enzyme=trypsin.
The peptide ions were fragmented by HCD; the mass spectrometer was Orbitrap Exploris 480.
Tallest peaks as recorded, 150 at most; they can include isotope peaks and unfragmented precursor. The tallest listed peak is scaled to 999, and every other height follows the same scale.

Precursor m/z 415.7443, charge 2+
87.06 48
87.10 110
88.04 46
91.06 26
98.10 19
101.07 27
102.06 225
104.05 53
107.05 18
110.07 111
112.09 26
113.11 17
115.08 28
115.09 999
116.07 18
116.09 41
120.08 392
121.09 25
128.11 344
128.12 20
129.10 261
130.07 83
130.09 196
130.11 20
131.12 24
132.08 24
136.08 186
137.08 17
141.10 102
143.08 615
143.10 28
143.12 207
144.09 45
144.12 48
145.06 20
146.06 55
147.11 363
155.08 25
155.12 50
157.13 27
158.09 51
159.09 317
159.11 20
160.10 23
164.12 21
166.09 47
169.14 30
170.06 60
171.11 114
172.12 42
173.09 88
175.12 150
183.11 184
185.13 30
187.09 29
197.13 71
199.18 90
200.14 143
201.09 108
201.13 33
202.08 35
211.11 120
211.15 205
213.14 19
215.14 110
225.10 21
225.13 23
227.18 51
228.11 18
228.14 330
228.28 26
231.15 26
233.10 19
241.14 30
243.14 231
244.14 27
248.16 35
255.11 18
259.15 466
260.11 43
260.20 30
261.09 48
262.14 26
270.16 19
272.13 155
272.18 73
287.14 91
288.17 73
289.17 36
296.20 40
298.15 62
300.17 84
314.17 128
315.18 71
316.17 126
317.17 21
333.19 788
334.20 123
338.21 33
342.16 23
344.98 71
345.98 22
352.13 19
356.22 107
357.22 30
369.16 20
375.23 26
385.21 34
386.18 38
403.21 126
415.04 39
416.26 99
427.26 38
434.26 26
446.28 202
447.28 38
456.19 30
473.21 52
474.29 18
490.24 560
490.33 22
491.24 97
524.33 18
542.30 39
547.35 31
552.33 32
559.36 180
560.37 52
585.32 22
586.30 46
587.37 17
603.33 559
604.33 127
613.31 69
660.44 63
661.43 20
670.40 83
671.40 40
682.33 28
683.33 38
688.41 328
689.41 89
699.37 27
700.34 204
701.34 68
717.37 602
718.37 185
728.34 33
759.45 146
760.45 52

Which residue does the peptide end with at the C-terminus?
Lysine, symbol K.

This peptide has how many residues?
Number of residues: 7.

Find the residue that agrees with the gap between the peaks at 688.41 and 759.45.
Subtraction gives 71.04, which matches the residue mass of alanine (A) (71.04).

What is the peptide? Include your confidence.
- AAELIWK [99%]

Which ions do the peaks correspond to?
ion	m/z
y1	147.11
y2	333.19
y3	446.28
y4	559.36
y5	688.41
y6	759.45
b2	143.08
b3	272.13
b4	385.21
y1-18	129.10
y1-17	130.09
y2-18	315.18
y2-17	316.17
y5-18	670.40
a2	115.09
AEL internal	314.17
ELI-18 internal	338.21
ELI internal	356.22
AELI internal	427.26
ELIW internal	542.30
immonium E	102.06
immonium W	159.09
a2 M+1	116.09
y1-18 M+1	130.11
b2 M+1	144.09
immonium W M+1	160.10
y2-17 M+1	317.17
y2 M+1	334.20
y3 M+1	447.28
y4 M+1	560.37
y5-18 M+1	671.40
y5 M+1	689.41
y6 M+1	760.45